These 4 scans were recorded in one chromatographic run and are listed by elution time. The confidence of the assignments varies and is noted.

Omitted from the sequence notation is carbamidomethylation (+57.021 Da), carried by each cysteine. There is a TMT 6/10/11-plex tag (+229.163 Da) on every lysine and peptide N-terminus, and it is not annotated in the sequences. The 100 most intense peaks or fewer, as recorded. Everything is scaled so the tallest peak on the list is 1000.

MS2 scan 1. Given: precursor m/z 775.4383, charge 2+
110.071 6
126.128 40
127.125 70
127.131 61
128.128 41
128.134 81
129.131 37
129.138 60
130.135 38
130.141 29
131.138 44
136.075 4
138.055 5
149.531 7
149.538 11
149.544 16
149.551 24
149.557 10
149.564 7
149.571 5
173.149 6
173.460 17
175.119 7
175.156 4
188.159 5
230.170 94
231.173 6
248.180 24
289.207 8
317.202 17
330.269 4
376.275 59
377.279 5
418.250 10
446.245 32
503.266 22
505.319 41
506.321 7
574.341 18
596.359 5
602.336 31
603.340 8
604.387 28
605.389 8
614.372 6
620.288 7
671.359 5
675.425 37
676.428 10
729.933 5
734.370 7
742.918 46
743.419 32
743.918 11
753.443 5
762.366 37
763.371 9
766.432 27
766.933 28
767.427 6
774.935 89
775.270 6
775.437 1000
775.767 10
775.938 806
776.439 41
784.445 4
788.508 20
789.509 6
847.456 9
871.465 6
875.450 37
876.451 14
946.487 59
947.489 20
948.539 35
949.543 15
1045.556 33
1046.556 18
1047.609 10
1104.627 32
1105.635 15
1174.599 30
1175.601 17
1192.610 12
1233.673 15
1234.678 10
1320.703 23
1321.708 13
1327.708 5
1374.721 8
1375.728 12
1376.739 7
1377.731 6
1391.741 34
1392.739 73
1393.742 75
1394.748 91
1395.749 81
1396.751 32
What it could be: {"SEGVCLAVEK": "99%"}
Mods: only the fixed ones
Precursor mass error: +2.1 ppm
Bond coverage: 9 of 9
Peak assignments: tag reporter at 126.128; tag reporter at 127.125; tag reporter at 127.131; tag reporter at 128.128; tag reporter at 128.134; tag reporter at 129.131; tag reporter at 129.138; tag reporter at 130.135; tag reporter at 130.141; tag reporter at 131.138; cleaved tag at 230.170; cleaved tag M+1 at 231.173; a1 at 289.207; b1 at 317.202; y1 at 376.275; y1 M+1 at 377.279; a2 at 418.250; b2 at 446.245; b3 at 503.266; y2 at 505.319; y2 M+1 at 506.321; a4 at 574.341; b4 at 602.336; b4 M+1 at 603.340; y3 at 604.387; y3 M+1 at 605.389; y4 at 675.425; y4 M+1 at 676.428; a5 at 734.370; b5 at 762.366; b5 M+1 at 763.371; p-H2O²⁺ at 766.432; p-H2O²⁺ M+1 at 766.933; p²⁺ at 775.437; p²⁺ M+1 at 775.938; p²⁺ M+2 at 776.439; y5 at 788.508; y5 M+1 at 789.509; a6 at 847.456; b6 at 875.450; b6 M+1 at 876.451; b7 at 946.487; b7 M+1 at 947.489; y6 at 948.539; y6 M+1 at 949.543; b8 at 1045.556; b8 M+1 at 1046.556; y7 at 1047.609; y8 at 1104.627; y8 M+1 at 1105.635; b9 at 1174.599; b9 M+1 at 1175.601; y9 at 1233.673; y9 M+1 at 1234.678

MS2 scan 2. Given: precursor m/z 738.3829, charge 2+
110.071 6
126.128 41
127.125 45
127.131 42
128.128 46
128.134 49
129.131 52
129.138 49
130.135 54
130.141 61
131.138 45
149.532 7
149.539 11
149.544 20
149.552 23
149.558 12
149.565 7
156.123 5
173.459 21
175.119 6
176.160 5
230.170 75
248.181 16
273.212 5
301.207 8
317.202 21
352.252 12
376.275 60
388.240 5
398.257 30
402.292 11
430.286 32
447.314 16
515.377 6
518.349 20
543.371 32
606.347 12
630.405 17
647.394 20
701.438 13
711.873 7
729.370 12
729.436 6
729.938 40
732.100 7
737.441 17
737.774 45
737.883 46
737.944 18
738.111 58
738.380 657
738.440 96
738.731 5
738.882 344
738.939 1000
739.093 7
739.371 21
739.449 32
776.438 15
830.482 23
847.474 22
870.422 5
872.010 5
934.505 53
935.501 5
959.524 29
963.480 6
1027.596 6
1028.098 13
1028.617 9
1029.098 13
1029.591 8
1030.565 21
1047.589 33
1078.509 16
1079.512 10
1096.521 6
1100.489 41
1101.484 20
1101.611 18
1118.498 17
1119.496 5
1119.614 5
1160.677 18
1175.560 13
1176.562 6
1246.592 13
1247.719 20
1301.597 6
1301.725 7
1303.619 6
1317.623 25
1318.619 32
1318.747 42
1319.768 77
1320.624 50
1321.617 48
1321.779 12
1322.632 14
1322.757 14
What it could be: {"ASFAPMEDK plus a sodium ion in place of a proton (+21.982 Da), site not determined": "40%"}
Peak assignments: tag reporter at 126.128; tag reporter at 127.125; tag reporter at 127.131; tag reporter at 128.128; tag reporter at 128.134; tag reporter at 129.131; tag reporter at 129.138; tag reporter at 130.135; tag reporter at 130.141; tag reporter at 131.138; cleaved tag at 230.170; a1 at 273.212; b1 at 301.207; y1 at 376.275; b2 at 388.240; b4 at 606.347; p²⁺ at 738.380; p²⁺ M+1 at 738.882; y5 at 870.422; b7 at 963.480; b8 at 1100.489; b8 M+1 at 1101.484; y8 at 1175.560; y8 M+1 at 1176.562

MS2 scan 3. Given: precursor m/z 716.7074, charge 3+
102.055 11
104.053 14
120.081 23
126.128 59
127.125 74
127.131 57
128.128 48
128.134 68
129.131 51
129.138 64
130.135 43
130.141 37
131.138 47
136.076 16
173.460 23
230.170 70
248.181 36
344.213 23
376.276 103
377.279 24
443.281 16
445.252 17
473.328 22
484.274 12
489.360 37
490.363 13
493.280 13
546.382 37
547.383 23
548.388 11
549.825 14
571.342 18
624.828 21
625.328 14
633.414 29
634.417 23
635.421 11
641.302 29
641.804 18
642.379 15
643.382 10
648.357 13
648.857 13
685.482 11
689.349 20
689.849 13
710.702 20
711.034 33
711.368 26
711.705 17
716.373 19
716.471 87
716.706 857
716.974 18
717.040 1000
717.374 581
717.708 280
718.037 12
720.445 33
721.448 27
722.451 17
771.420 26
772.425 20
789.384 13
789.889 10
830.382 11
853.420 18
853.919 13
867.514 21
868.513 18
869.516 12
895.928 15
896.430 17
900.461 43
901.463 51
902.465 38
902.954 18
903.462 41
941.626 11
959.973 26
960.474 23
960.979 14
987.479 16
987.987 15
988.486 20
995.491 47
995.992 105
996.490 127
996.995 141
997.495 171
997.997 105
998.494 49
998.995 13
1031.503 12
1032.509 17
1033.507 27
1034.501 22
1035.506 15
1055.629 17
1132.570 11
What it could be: {"NVQAEEMVEFSSGLK plus a sodium ion in place of a proton (+21.982 Da), site not determined": "90%"}
Peak assignments: imm. E at 102.055; imm. M at 104.053; imm. F at 120.081; tag reporter at 126.128; tag reporter at 127.125; tag reporter at 127.131; tag reporter at 128.128; tag reporter at 128.134; tag reporter at 129.131; tag reporter at 129.138; tag reporter at 130.135; tag reporter at 130.141; tag reporter at 131.138; cleaved tag at 230.170; b1 at 344.213; y1 at 376.276; y1 M+1 at 377.279; b2 at 443.281; y2 at 489.360; y2 M+1 at 490.363; y3 at 546.382; y3 M+1 at 547.383; y3 M+2 at 548.388; b3 at 571.342; y9²⁺ at 624.828; y9²⁺ M+1 at 625.328; y4 at 633.414; y4 M+1 at 634.417; y4 M+2 at 635.421; b4 at 642.379; b4 M+1 at 643.382; y10²⁺ at 689.349; y10²⁺ M+1 at 689.849; p-H2O³⁺ at 710.702; p-NH3³⁺ at 711.034; p-NH3³⁺ M+1 at 711.368; p-NH3³⁺ M+2 at 711.705; p³⁺ at 716.706; p³⁺ M+1 at 717.040; p³⁺ M+2 at 717.374; p³⁺ M+3 at 717.708; y5 at 720.445; y5 M+1 at 721.448; y5 M+2 at 722.451; b5 at 771.420; b5 M+1 at 772.425; y12²⁺ at 789.384; y12²⁺ M+1 at 789.889; y13²⁺ at 853.420; y13²⁺ M+1 at 853.919; y6 at 867.514; y6 M+1 at 868.513; y6 M+2 at 869.516; b6 at 900.461; y14²⁺ at 902.954; b7 at 1031.503

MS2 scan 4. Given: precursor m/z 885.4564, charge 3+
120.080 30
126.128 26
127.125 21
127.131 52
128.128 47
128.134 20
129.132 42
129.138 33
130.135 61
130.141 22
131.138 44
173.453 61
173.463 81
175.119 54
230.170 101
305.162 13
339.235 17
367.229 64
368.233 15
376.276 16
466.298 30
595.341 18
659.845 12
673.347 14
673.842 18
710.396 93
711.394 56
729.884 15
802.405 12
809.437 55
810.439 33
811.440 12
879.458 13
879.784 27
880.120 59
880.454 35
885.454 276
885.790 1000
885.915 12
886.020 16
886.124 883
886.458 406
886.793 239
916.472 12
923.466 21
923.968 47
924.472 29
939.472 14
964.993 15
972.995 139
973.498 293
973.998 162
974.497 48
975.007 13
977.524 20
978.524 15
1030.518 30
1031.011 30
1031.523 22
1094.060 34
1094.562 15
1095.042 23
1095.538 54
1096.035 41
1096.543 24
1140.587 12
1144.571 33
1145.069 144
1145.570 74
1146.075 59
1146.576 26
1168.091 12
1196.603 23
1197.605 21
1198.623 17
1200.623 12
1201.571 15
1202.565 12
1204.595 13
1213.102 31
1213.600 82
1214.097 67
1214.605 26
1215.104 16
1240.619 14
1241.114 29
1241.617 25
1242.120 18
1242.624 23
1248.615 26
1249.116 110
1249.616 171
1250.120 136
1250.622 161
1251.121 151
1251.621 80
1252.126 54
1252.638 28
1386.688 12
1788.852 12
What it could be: none found

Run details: The sample material stems from Homo sapiens. Experimental condition: material: sperm from semen; clinical group: normal. Peptides were generated by digestion with trypsin. Peptides were fragmented with HCD and the spectra were recorded on Orbitrap Fusion.